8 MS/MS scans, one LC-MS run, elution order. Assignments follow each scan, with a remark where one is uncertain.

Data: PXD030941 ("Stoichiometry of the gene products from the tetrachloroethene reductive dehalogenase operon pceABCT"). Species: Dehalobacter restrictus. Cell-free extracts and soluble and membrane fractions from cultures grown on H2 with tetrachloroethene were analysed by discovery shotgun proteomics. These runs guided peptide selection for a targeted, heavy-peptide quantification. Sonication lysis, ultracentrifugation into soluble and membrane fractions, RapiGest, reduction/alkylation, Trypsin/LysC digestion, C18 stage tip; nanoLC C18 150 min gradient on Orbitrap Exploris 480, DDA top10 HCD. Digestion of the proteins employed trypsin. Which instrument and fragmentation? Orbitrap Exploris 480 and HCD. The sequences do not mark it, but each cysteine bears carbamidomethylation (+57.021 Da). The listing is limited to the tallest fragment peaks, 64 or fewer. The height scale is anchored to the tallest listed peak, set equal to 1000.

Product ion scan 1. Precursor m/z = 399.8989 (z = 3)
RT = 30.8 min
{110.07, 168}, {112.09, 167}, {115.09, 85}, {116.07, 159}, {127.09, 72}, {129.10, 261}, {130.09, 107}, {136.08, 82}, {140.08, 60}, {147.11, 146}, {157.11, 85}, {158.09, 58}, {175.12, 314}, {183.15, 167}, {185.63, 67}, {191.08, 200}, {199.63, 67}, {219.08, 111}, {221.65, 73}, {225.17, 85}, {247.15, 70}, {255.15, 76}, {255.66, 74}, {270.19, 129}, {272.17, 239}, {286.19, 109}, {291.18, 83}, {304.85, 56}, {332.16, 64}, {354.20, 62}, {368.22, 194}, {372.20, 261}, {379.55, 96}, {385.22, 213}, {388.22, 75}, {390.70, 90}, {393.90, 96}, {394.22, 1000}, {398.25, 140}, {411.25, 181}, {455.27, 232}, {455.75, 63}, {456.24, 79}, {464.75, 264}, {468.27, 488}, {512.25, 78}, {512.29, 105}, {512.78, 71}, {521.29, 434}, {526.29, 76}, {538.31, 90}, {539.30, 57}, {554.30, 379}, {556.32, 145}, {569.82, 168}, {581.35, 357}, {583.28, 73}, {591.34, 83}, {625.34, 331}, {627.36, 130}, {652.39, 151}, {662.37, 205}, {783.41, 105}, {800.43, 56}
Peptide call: RIQGTAE[Methyl]RPR
ID confidence: 0.70
Alternative assignments: RIQGTAER[Methyl]PR (confidence 0.15)
Source protein: Large ribosomal subunit protein uL18 (rplR, A0A857DGK0)
Peak identities (top candidate):
- imm R-NH3, 112.09
- b2-NH3++, 127.09
- y1-H2O, 157.11
- y1-NH3, 158.09
- y1, 175.12
- b3++, 199.63
- y2-NH3, 255.15
- b2, 270.19
- y2, 272.17
- parent-H2O+++, 393.90
- parent-NH3+++, 394.22
- b3, 398.25
- y3-NH3, 411.25
- b4, 455.27
- y8-H2O++, 455.75
- y8-NH3++, 456.24
- y8++, 464.75
- b9++, 512.29
- y9-NH3++, 512.78
- y9++, 521.29
- b5-H2O, 538.31
- b5-NH3, 539.30
- y4-NH3, 554.30
- b5, 556.32
- y5-NH3, 625.34
- b6, 627.36
- y7-NH3, 783.41
- y7, 800.43

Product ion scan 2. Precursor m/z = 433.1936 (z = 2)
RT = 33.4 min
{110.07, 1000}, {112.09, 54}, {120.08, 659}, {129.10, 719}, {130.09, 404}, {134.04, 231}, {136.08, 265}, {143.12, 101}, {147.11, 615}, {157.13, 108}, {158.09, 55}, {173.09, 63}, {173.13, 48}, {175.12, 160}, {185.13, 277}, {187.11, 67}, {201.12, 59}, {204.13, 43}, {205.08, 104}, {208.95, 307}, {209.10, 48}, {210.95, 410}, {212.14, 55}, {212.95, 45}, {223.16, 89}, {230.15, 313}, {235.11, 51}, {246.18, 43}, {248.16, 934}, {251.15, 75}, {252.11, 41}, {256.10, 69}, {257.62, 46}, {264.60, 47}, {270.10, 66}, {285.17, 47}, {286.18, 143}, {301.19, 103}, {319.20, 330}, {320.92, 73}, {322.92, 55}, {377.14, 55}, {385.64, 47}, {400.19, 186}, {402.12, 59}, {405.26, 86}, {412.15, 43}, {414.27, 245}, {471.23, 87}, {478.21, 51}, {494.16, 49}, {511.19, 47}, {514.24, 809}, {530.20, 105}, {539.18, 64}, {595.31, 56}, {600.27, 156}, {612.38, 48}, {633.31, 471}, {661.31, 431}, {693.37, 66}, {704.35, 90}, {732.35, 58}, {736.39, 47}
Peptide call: RQDNFAD
ID confidence: 0.90
Alternative assignments: nothing close
Modified residues: none
Calculated mass: 864.3726 Da
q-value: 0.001
Source protein: Elongation factor Ts (tsf, A0A857DHD2)
Stretches of unproven order: R1-Q2
Peak identities:
- imm R-NH3, 112.09
- imm F, 120.08
- y1, 134.04
- y2, 205.08
- b4++, 257.62
- b2, 285.17
- internal DNF, 377.14
- b3, 400.19
- b4, 514.24
- a5, 633.31
- b5, 661.31
- a6, 704.35
- b6, 732.35

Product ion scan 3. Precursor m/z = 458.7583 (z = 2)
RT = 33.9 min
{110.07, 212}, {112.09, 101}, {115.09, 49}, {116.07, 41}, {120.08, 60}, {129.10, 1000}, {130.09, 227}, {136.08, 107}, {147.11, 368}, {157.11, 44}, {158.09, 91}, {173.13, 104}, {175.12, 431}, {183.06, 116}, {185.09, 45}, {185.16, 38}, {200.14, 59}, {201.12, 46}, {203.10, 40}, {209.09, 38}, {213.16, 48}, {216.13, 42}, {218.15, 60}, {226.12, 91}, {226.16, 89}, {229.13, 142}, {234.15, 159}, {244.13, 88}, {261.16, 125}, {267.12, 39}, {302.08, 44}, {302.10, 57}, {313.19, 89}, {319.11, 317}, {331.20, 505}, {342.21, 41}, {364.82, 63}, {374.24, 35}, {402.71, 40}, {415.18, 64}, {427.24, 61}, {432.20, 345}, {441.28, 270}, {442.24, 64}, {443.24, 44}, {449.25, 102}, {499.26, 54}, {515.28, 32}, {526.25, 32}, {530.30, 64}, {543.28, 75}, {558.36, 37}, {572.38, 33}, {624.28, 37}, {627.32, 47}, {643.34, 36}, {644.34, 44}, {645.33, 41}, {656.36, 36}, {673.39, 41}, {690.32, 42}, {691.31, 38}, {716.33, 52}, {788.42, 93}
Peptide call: KDDALINK
ID confidence: 0.99
Alternative assignments: nothing close
Modified residues: none
Calculated mass: 915.5025 Da
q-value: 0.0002
Source protein: Nicotinate-nucleotide--dimethylbenzimidazole phosphoribosyltransferase (cobT, A0A857DIK5)
Stretches of unproven order: A4-L5
Peak identities:
- y1-H2O, 129.10
- y1-NH3, 130.09
- y1, 147.11
- a2, 216.13
- b2-H2O, 226.12
- b2, 244.13
- y2, 261.16
- y3, 374.24
- a5, 515.28
- b5-NH3, 526.25
- b5, 543.28
- y5, 558.36
- b6, 656.36
- y6, 673.39
- y7, 788.42

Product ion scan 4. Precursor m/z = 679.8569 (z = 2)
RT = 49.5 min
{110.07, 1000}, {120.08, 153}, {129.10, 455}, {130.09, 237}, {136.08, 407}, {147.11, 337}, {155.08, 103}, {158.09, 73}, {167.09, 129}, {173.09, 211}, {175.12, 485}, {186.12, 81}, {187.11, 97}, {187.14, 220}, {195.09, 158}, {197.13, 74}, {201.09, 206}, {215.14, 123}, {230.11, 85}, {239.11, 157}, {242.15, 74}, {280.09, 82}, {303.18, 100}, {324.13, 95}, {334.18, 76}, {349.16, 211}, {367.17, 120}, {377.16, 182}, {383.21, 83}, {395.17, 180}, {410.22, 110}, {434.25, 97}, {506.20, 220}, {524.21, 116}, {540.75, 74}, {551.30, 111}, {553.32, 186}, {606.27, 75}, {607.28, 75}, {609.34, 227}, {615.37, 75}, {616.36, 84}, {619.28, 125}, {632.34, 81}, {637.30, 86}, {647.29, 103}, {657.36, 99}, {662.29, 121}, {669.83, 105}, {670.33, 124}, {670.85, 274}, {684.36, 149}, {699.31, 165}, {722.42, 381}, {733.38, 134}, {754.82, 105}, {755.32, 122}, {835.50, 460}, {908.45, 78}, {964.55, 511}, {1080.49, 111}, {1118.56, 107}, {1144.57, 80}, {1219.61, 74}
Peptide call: EAGHEIIYVTAR
ID confidence: 0.99
Alternative assignments: nothing close
Modified residues: none
Calculated mass: 1357.6990 Da
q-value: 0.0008
Source protein: Nucleotidase (GQ588_03055, A0A857DEK4)
Stretches of unproven order: E1-A2, Y8-A11
Peak identities:
- imm H, 110.07
- imm Y, 136.08
- y1-NH3, 158.09
- internal GH-CO, 167.09
- a2, 173.09
- y1, 175.12
- internal GH, 195.09
- b2, 201.09
- a3, 230.11
- internal GHE, 324.13
- a4, 367.17
- b4-H2O, 377.16
- b4, 395.17
- b5-H2O, 506.20
- b5, 524.21
- y9++, 551.30
- y5, 609.34
- b6-H2O, 619.28
- b6, 637.30
- parent-H2O++, 670.85
- y6, 722.42
- y7, 835.50
- y8, 964.55

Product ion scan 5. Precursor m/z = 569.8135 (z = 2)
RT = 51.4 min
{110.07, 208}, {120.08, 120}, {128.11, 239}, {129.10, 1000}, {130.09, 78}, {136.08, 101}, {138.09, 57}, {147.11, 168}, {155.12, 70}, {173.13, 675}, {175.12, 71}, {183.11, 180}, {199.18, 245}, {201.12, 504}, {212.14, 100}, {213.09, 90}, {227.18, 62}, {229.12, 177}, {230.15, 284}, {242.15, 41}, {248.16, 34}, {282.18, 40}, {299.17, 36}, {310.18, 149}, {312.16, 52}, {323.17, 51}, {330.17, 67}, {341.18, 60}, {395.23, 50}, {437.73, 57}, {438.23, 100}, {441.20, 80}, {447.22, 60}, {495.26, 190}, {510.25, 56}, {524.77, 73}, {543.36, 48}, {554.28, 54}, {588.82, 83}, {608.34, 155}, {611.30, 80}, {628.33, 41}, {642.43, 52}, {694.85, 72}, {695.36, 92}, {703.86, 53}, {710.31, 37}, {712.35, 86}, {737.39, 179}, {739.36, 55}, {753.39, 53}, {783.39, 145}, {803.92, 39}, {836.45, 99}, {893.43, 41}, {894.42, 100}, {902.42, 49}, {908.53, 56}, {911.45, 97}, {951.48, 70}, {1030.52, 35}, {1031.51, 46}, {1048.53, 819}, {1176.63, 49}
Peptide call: ILQATTDFTK at M+1
ID confidence: 0.99
Alternative assignments: nothing close
Modified residues: none
Calculated mass: 1136.6077 Da
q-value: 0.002
Source protein: Nucleotide sugar dehydrogenase (GQ588_13375, A0A857DMD6)
Stretches of unproven order: none
Peak identities:
- imm F, 120.08
- y1-H2O, 129.10
- y1-NH3, 130.09
- y1, 147.11
- a2, 199.18
- b2, 227.18
- y2-H2O, 230.15
- y2, 248.16
- y3, 395.23
- y8-H2O++, 447.22
- y4, 510.25
- y5, 611.30
- y6, 712.35
- y7, 783.39
- y8-H2O, 893.43
- y8-NH3, 894.42
- y8, 911.45

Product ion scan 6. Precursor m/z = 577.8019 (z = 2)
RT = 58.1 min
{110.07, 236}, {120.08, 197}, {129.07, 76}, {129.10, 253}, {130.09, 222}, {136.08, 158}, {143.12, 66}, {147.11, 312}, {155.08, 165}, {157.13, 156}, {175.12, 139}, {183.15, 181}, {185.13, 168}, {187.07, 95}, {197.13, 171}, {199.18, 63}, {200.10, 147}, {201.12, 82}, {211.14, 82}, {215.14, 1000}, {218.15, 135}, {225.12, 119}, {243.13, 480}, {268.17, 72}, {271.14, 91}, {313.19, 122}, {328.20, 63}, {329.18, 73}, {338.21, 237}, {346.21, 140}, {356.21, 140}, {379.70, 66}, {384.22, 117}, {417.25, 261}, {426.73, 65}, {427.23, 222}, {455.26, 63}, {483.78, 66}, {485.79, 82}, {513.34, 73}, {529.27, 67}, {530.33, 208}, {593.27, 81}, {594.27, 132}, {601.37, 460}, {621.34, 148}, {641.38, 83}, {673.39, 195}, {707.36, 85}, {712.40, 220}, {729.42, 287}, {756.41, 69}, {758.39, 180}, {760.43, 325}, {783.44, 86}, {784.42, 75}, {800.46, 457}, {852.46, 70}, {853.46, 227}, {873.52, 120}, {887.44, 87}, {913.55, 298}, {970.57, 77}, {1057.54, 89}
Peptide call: PGLEHAEFVR
ID confidence: 0.90
Alternative assignments: nothing close
Modified residues: none
Calculated mass: 1153.5880 Da
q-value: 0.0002
Source protein: Methylenetetrahydrofolate--tRNA-(uracil-5-)-methyltransferase TrmFO (trmFO, A0A857DJ34)
Stretches of unproven order: A6-V9
Peak identities:
- imm H, 110.07
- imm F, 120.08
- b2, 155.08
- y1, 175.12
- b3, 268.17
- y6++, 379.70
- y9++, 529.27
- y5, 621.34
- y6, 758.39
- y7, 887.44
- y9, 1057.54

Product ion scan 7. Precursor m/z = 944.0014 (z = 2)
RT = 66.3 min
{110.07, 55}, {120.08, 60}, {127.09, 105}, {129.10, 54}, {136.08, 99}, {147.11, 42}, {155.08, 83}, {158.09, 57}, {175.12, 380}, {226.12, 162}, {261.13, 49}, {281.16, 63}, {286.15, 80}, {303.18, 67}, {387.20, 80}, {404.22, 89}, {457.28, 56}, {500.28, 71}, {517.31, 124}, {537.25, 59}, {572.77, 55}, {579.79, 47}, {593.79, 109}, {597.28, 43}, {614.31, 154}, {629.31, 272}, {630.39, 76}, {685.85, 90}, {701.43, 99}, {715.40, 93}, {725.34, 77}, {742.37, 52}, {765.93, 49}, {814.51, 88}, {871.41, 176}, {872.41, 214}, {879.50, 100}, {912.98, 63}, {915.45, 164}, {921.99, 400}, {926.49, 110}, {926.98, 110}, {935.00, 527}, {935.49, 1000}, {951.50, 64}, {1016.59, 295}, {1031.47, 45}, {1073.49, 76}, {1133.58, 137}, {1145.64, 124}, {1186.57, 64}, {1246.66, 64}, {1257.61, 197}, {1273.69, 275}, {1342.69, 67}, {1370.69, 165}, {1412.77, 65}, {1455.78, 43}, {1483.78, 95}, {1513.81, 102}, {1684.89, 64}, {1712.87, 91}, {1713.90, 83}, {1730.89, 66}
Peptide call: GPAMSR[Methyl]QEAMLAILTGAR
ID confidence: 0.65
Alternative assignments: nothing close
Peak identities:
- a2, 127.09
- b2, 155.08
- y1-NH3, 158.09
- y1, 175.12
- b3, 226.12
- y3-NH3, 286.15
- y3, 303.18
- y4-NH3, 387.20
- y4, 404.22
- y5-NH3, 500.28
- y5, 517.31
- b10++, 537.25
- b11++, 593.79
- b6-NH3, 597.28
- b6, 614.31
- b12++, 629.31
- y6, 630.39
- b13++, 685.85
- y7, 701.43
- b7-NH3, 725.34
- b7, 742.37
- y14++, 765.93
- y8, 814.51
- b8, 871.41
- parent-H2O++, 935.00
- parent-NH3++, 935.49
- y10, 1016.59
- b10, 1073.49
- y11, 1145.64
- b11, 1186.57
- b12, 1257.61
- y12, 1273.69
- a13, 1342.69
- b13, 1370.69
- a14, 1455.78
- b14, 1483.78
- y14-NH3, 1513.81
- a17, 1684.89
- b17, 1712.87

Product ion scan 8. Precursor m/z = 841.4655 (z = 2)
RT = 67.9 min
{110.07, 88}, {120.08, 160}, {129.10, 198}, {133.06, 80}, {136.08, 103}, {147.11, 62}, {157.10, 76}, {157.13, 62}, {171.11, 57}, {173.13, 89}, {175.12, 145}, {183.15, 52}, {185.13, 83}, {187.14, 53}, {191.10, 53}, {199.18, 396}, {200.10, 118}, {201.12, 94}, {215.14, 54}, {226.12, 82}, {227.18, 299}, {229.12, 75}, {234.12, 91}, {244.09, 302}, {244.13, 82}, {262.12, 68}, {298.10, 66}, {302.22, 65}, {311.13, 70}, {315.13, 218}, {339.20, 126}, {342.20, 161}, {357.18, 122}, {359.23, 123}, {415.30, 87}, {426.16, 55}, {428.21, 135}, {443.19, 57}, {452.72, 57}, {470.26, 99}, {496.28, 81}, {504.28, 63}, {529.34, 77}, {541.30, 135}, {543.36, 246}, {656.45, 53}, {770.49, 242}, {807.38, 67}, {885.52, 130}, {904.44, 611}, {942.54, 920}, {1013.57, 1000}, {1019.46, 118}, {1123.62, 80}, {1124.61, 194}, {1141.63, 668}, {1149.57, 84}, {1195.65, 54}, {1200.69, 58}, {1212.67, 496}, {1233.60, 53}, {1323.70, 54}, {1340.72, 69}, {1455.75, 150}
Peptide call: LLDQAQAGDNIGALLR[Methyl]
ID confidence: 0.35
Alternative assignments: nothing close
Peak identities:
- internal AL-CO, 157.13
- internal IG, 171.11
- internal AL, 185.13
- a2, 199.18
- internal QA, 200.10
- internal LD-CO, 201.12
- b2, 227.18
- internal LD, 229.12
- internal DQ, 244.09
- y2, 302.22
- internal DQA, 315.13
- b3, 342.20
- internal LDQ, 357.18
- y3, 415.30
- internal LDQA, 428.21
- internal DQAQ, 443.19
- b4, 470.26
- b5, 541.30
- y5, 543.36
- y6, 656.45
- y7, 770.49
- y8, 885.52
- y9, 942.54
- y10, 1013.57
- y11-H2O, 1123.62
- y11-NH3, 1124.61
- y11, 1141.63
- y12-NH3, 1195.65
- y12, 1212.67
- y13-NH3, 1323.70
- y13, 1340.72
- y14, 1455.75